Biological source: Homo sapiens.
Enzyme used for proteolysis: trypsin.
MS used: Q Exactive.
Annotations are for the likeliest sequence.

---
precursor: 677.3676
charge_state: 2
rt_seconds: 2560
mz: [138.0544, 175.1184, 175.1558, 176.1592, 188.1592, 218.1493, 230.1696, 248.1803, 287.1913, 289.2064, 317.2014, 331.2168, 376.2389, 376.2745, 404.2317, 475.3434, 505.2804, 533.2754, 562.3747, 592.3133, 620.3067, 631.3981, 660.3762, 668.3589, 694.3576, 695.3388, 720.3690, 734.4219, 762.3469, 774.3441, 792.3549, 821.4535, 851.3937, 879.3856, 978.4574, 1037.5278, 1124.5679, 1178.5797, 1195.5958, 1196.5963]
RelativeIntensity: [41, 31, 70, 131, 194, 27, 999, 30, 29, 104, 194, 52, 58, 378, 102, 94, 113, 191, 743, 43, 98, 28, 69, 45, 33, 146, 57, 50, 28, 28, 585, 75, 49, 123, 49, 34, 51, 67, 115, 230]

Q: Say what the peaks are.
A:
m/z 230.1696: intact tag
m/z 289.2064: a1
m/z 317.2014: b1
m/z 376.2389: a2
m/z 376.2745: y1
m/z 404.2317: b2
m/z 475.3434: y2
m/z 505.2804: a3
m/z 533.2754: b3
m/z 562.3747: y3
m/z 592.3133: a4
m/z 620.3067: b4
m/z 660.3762: y4-NH3
m/z 668.3589: precursor-H2O++
m/z 734.4219: y5
m/z 774.3441: b6-H2O
m/z 792.3549: b6
m/z 821.4535: y6
m/z 851.3937: a7
m/z 879.3856: b7
m/z 978.4574: b8
m/z 1037.5278: y8

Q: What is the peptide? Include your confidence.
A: [+229.1629]-SSESGN[+0.9840]SVK[+229.1629] - 0.99